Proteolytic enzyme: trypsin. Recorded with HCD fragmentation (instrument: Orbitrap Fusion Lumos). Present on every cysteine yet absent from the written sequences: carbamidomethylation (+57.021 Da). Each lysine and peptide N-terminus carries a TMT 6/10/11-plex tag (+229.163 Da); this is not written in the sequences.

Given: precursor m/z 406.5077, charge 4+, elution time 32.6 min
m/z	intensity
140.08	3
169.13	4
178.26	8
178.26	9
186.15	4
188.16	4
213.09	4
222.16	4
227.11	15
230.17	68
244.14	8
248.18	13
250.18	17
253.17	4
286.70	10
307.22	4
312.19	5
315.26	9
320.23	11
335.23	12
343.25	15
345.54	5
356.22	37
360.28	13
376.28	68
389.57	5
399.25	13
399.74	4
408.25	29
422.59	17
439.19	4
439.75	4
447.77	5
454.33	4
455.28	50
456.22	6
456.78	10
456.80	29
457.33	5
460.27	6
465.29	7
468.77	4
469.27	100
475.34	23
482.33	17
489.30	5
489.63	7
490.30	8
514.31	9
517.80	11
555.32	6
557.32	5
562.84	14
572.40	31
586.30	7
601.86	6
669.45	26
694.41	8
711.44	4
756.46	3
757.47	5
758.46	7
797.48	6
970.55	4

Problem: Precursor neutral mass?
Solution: From (m/z − 1.00728) × 4 we get 1622.002 Da.

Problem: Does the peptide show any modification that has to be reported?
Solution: None.

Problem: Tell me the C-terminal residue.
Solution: Lysine [K].

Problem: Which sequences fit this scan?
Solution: LRPDSRPPVK
Posterior probability: 0.99

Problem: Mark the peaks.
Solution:
376.28,y1
475.34,y2
572.40,y3
286.70,y3++
669.45,y4
335.23,y4++
456.80,y6++
514.31,y7++
562.84,y8++
343.25,b1
250.18,b2++
711.44,b4
356.22,b4++
399.74,b5++
457.33,y2-H2O
482.33,b2-NH3
694.41,b4-NH3
469.27,b6-NH3++
517.80,b7-NH3++
315.26,a1
213.09,internal PD
244.14,internal SR
456.22,internal RPDS
230.17,tag ion

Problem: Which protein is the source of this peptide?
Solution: Protein PRRC2C isoform X2 (Prrc2c, A0A9J7JSD1), residues 1135 to 1144; number of other genes with the same peptide: 1.

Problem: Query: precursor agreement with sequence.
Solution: From the calculated m/z, 406.5081, an error of -1.0 ppm follows.

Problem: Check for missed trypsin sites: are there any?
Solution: No missed cleavages.

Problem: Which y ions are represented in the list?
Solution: y1, y2, y3, y4, y6, y7 and y8.